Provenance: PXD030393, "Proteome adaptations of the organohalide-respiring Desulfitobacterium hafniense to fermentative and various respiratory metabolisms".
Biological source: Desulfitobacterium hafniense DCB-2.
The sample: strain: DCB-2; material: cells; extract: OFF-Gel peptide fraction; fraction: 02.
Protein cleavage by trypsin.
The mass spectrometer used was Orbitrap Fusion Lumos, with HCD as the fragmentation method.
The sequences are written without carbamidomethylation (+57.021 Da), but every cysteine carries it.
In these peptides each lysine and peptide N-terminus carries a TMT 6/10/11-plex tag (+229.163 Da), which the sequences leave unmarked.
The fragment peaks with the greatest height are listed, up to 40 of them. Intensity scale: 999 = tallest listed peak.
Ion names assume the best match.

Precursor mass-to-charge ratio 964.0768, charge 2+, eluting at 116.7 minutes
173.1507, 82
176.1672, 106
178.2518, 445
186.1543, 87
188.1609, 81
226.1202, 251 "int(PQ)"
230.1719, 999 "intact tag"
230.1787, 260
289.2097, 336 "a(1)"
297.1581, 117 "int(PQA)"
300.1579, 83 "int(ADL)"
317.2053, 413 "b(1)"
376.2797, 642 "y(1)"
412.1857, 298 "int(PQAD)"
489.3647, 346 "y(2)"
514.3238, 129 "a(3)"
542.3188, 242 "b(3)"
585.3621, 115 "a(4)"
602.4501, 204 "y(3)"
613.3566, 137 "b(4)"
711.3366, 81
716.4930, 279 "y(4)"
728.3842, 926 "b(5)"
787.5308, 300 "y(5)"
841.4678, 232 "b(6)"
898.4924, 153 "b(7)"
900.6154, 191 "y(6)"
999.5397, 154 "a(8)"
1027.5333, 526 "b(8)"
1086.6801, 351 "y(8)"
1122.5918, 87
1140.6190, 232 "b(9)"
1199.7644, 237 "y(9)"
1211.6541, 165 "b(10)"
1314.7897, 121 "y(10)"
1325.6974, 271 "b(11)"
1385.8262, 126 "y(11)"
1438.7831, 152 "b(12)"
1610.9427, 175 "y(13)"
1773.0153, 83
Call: SPQADLGELANLIK
Confidence in the match: 99%
Theoretical neutral mass: 1926.1192 Da | Mass error: +10.3 ppm | Matched intensity: 87% | Bond coverage: 12 of 13 | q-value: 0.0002 | Neutral mass: 1926.139 Da | Order not shown by the fragments: P2-Q3